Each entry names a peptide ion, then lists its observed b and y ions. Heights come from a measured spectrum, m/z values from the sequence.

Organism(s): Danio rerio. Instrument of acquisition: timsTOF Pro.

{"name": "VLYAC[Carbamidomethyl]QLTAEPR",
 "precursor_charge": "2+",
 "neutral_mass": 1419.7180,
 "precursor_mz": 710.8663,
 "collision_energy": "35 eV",
 "mzs": [272.172, 376.223, 401.214, 447.260, 472.251, 573.299, 607.291, 686.383, 735.349, 814.442, 848.433, 974.472, 1045.510, 1149.561, 1208.573, 1321.657],
 "intensities": [302, 477, 500, 512, 604, 872, 604, 768, 582, 523, 105, 326, 628, 419, 1000, 419],
 "ann": ["y2", "b3", "y3", "b4", "y4", "y5", "b5", "y6", "b6", "y7", "b7", "y8", "y9", "b10", "y10", "y11"]}

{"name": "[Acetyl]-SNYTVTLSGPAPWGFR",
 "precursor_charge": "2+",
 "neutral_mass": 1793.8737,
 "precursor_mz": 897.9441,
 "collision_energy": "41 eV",
 "mzs": [244.093, 322.187, 379.209, 407.156, 508.204, 565.288, 607.272, 662.341, 708.320, 733.378, 821.404, 830.431, 887.452, 908.436, 974.484, 1087.568, 1133.547, 1188.616, 1287.684, 1388.732],
 "intensities": [248, 37, 120, 264, 360, 223, 207, 248, 372, 227, 219, 227, 273, 41, 1000, 322, 83, 136, 136, 95],
 "ann": ["b2", "y2", "y3", "b3", "b4", "y4", "b5", "y5", "b6", "y6", "b7", "y7", "y8", "b8", "y9", "y10", "b11", "y11", "y12", "y13"]}

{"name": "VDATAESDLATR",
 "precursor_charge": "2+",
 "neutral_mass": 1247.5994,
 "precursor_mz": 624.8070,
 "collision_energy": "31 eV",
 "mzs": [215.103, 286.140, 387.187, 458.225, 460.288, 575.315, 587.267, 662.347, 674.299, 791.389, 862.427, 963.474, 1034.511, 1149.538],
 "intensities": [1000, 700, 125, 438, 675, 150, 112, 663, 425, 500, 262, 538, 987, 638],
 "ann": ["b2", "b3", "b4", "b5", "y4", "y5", "b6", "y6", "b7", "y7", "y8", "y9", "y10", "y11"]}

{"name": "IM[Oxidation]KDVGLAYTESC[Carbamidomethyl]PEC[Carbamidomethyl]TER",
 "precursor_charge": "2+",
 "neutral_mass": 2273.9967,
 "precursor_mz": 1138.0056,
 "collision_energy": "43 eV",
 "mzs": [389.222, 504.249, 565.240, 603.317, 660.339, 773.423, 791.335, 844.460, 951.366, 1007.523, 1038.398, 1167.441, 1268.488, 1502.589],
 "intensities": [472, 849, 887, 490, 377, 1000, 812, 679, 226, 887, 642, 981, 358, 189],
 "ann": ["b3", "b4", "y4", "b5", "b6", "b7", "y6", "b8", "y7", "b9", "y8", "y9", "y10", "y12"]}

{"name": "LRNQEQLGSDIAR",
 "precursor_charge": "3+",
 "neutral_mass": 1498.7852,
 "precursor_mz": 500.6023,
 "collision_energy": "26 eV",
 "mzs": [321.172, 359.240, 384.235, 385.201, 430.235, 441.743, 470.254, 474.267, 512.294, 561.299, 618.321, 641.337, 731.405, 769.395, 859.463, 882.479],
 "intensities": [242, 460, 323, 524, 411, 339, 355, 266, 371, 419, 1000, 323, 379, 331, 250, 177],
 "ann": ["b5^2+", "y3", "b3", "b6^2+", "y8^2+", "b7^2+", "b8^2+", "y4", "b4", "y5", "y6", "b5", "y7", "b6", "y8", "b7"]}

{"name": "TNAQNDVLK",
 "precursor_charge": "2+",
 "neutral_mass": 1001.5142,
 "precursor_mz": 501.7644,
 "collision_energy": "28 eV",
 "mzs": [216.098, 260.197, 287.135, 359.265, 415.194, 474.292, 529.237, 588.335, 644.263, 716.394, 787.431, 901.474],
 "intensities": [407, 395, 766, 123, 506, 556, 111, 729, 111, 667, 1000, 790],
 "ann": ["b2", "y2", "b3", "y3", "b4", "y4", "b5", "y5", "b6", "y6", "y7", "y8"]}

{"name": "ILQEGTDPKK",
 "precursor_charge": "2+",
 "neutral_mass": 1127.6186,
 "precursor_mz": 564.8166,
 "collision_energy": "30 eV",
 "mzs": [275.208, 355.234, 372.261, 484.277, 487.287, 541.298, 588.335, 645.357, 757.373, 774.399, 902.458, 982.520, 1015.542],
 "intensities": [288, 137, 750, 550, 112, 350, 125, 938, 587, 1000, 350, 788, 625],
 "ann": ["y2", "b3", "y3", "b4", "y4", "b5", "y5", "y6", "b7", "y7", "y8", "b9", "y9"]}

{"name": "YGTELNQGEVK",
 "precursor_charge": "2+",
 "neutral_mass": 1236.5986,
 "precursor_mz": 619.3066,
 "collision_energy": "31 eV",
 "mzs": [221.092, 322.140, 432.245, 560.304, 674.347, 787.431, 916.473, 992.432, 1017.521, 1074.543],
 "intensities": [746, 982, 964, 582, 1000, 182, 364, 400, 182, 218],
 "ann": ["b2", "b3", "y4", "y5", "y6", "y7", "y8", "b9", "y9", "y10"]}

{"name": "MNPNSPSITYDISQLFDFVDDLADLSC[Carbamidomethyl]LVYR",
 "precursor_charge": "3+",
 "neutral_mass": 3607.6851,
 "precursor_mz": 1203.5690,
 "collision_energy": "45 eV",
 "mzs": [338.182, 550.335, 605.318, 710.365, 797.397, 841.387, 843.414, 942.435],
 "intensities": [277, 677, 461, 308, 1000, 323, 1000, 308],
 "ann": ["y2", "y4", "y10^2+", "y5", "y6", "b8", "y14^2+", "b9"]}